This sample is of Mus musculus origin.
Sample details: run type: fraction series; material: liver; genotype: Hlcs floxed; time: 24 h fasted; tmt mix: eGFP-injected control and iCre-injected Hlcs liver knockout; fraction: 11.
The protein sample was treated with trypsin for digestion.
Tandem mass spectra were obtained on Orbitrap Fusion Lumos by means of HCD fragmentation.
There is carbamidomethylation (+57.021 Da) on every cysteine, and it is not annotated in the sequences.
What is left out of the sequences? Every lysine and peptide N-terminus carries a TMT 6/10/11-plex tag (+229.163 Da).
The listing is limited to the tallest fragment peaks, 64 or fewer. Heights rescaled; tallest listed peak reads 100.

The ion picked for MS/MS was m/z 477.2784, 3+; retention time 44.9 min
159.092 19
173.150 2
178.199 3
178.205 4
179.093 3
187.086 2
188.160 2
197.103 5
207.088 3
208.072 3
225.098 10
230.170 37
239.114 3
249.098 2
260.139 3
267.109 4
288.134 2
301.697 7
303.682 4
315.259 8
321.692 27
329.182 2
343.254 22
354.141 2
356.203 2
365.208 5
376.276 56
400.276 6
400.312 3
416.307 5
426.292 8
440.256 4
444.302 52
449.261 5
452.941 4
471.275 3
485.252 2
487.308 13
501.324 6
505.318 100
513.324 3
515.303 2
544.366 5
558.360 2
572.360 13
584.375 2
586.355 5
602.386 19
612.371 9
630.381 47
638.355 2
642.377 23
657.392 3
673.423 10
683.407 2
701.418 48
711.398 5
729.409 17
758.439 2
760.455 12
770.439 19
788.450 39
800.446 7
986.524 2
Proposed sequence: TLWASHEK
Confidence in the match: probable, 95%
Mass error: +0.2 ppm | Bonds covered: 6 of 7 | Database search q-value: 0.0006 | From protein: Serine hydroxymethyltransferase, cytosolic (Shmt1, P50431) | Position in protein: 7-14 | Neutral mass: 1428.813 Da | Cleavage: one end was not made by the enzyme | Order not shown by the fragments: T1-L2
Peak identities: {"159.09": "immonium W", "197.10": "internal-SH-CO", "207.09": "internal-SH-H2O", "225.10": "internal-SH", "230.17": "intact tag", "239.11": "internal-HE-CO", "249.10": "internal-HE-H2O", "267.11": "internal-HE", "321.69": "y3++", "354.14": "internal-SHE", "356.20": "y4-H2O++", "365.21": "y4++", "376.28": "y1", "416.31": "a2", "426.29": "b2-H2O", "444.30": "b2", "471.28": "precursor-H2O+++", "485.25": "y6-NH3++", "487.31": "y2-H2O", "505.32": "y2", "602.39": "a3", "612.37": "b3-H2O", "630.38": "b3", "642.38": "y3", "673.42": "a4", "683.41": "b4-H2O", "701.42": "b4", "711.40": "y4-H2O", "729.41": "y4", "760.46": "a5", "770.44": "b5-H2O", "788.45": "b5", "800.45": "y5", "986.52": "y6"}